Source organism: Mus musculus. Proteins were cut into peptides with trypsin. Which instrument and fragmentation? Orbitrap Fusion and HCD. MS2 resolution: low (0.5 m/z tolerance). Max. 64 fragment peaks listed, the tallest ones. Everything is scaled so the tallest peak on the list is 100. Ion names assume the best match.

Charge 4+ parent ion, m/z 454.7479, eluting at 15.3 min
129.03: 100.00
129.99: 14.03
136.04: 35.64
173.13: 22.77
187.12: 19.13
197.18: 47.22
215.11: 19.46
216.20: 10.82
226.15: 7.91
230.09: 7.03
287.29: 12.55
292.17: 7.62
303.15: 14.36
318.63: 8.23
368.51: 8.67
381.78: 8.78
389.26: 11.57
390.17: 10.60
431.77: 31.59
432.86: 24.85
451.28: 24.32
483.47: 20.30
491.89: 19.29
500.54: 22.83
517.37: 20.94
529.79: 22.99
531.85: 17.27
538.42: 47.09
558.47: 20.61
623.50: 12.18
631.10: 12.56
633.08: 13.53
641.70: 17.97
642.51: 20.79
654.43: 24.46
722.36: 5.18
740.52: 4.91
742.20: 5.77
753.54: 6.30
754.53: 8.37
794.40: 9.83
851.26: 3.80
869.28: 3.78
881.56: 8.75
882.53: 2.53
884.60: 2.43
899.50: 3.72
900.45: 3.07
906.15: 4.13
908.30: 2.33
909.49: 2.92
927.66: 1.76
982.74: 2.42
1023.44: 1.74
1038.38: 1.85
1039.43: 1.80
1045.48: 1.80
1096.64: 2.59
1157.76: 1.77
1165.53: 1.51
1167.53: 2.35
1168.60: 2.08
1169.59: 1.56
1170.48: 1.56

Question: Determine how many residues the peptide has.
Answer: 15 residues long.

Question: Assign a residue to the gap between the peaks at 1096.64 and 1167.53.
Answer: The interval measures 70.89 and matches alanine (A), residue mass 71.04.

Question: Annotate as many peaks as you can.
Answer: 129.03 (y1-H2O), 136.04 (immonium Y), 654.43 (y5), 517.37 (y4), 215.11 (a2), 491.89 (y8 2+), 303.15 (y2), 633.08 (y11-H2O 2+), 881.56 (y7), 753.54 (y6), 1096.64 (y9), 882.53 (y7 iso1), 982.74 (y8), 1167.53 (y10), 1168.60 (y10 iso1)

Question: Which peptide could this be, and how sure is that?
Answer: {"EIYKDANTQVHTLRK": "99%"}